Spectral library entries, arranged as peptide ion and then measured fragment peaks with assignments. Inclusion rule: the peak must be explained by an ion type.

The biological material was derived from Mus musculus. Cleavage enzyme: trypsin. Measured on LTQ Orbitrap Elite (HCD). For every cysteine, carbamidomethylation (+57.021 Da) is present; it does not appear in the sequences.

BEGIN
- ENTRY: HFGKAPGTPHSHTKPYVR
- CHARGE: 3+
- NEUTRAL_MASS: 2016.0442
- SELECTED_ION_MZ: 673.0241
Peak m/z	Abund (%)	Annotation
175.119	22	y1
257.140	55	a2
285.135	100	b2
404.230	8	int FGKA
470.252	13	b4
494.273	14	y8 2+
523.278	17	b5-H2O
534.304	25	y4
541.290	12	b5
611.330	31	y10 2+
627.338	22	y17 3+
662.394	10	y5
667.016	76	prec-H2O 3+
729.885	20	y13-H2O 2+
738.890	91	y13 2+
763.442	21	y6
765.902	9	y14-NH3 2+
774.406	32	y14 2+
838.454	10	y15 2+
857.958	20	y16-H2O 2+
866.967	100	y16 2+
900.506	15	y7
940.500	32	y17 2+
987.540	17	y8
1221.653	13	y10
END
Posterior probability: 99%

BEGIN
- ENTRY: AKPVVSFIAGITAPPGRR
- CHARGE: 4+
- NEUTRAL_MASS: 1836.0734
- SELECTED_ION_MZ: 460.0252
Peak m/z	Abund (%)	Annotation
120.080	15	immonium F
169.133	6	int PV-CO
175.119	9	y1
197.128	7	int PV
200.139	4	b2
242.149	3	int IAG
254.150	3	int GIT-H2O
272.161	3	int GIT
291.677	20	y5 2+
296.197	7	int PVV
327.196	9	y6 2+
365.218	3	b7 2+
377.720	29	y7 2+
383.229	3	int PVVS
434.259	10	y8 2+
462.772	72	y9 2+
485.294	5	y4
498.291	100	y10 2+
530.298	5	int PVVSF
554.833	20	y11 2+
564.348	4	b6-H2O
671.883	8	y13 2+
712.409	4	b7-NH3
721.417	6	y14 2+
729.429	25	b7
842.512	6	b8
END
Posterior probability: 99%